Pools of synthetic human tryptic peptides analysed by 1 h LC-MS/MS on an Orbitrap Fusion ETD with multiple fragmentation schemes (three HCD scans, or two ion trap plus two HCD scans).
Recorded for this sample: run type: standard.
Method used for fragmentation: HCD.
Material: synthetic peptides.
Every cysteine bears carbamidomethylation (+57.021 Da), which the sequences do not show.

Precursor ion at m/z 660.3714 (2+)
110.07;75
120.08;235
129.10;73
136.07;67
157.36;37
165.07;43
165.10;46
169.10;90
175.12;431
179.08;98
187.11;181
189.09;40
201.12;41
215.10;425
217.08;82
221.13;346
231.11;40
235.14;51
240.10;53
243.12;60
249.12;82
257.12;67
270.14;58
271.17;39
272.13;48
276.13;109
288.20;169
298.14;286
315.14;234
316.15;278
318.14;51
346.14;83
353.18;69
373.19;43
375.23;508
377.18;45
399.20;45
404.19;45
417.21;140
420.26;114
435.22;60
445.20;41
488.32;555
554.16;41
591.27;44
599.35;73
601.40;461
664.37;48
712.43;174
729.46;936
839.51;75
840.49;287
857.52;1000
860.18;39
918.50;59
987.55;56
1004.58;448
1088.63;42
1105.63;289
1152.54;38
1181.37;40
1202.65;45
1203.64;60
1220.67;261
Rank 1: VDTFQQLLSLR - near certain, 99%
Modifications: none
Precursor error: +2.8 ppm
Cleavages seen: 10 of 10
Measured neutral mass: 1318.728 Da
Order not fixed by the main ion series: none
Fragment assignments: 857.52 [y7] | 729.46 [y6] | 488.32 [y4] | 375.23 [y3] | 601.40 [y5] | 1004.58 [y8] | 175.12 [y1] | 215.10 [b2] | 221.13 [TF-CO internal] | 1105.63 [y9] | 840.49 [y7-NH3] | 298.14 [b3-H2O] | 316.15 [b3] | 1220.67 [y10] | 120.08 [immonium F] | 187.11 [a2] | 712.43 [y6-NH3] | 288.20 [y2] | 420.26 [y7-H2O^2+] | 276.13 [FQ internal] | 249.12 [TF internal] | 217.08 [DT internal] | 839.51 [y7-H2O] | 257.12 [QQ internal] | 1203.64 [y10-NH3] | 987.55 [y8-NH3] | 404.19 [FQQ internal] | 1202.65 [y10-H2O] | 591.27 [b5] | 445.20 [b4-H2O] | 189.09 [DT-CO internal] | 231.11 [TF-H2O internal] | 271.17 [y2-NH3]